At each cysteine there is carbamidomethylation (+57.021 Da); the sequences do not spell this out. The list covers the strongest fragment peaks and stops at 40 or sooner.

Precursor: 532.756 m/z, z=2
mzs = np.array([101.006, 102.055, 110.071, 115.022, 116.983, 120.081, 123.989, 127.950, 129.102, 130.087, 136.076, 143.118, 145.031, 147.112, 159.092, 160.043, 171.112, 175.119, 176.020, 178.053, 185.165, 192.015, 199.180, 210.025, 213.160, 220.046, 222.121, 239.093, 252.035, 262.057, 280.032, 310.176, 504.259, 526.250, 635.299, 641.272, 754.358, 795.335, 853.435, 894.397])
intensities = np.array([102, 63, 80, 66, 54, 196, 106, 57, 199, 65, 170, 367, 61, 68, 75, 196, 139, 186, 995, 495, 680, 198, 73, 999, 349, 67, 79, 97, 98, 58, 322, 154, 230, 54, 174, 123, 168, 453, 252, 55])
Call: GLVCMPMTR (confident, 99%)
Theoretical neutral mass: 1063.4977 Da
Cleavages seen: 5 of 8
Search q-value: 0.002
Observed mass: 1063.497 Da
Residues whose order the peaks leave open: G1-L2, P6-T8
Marked peaks: 143.118 a2, 171.112 b2, 175.119 y1, 504.259 y4, 635.299 y5, 795.335 y6, 894.397 y7

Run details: Digestion enzyme: trypsin. The instrument was Orbitrap Fusion. The software merged each recognised isotope cluster into one peak at charge 1.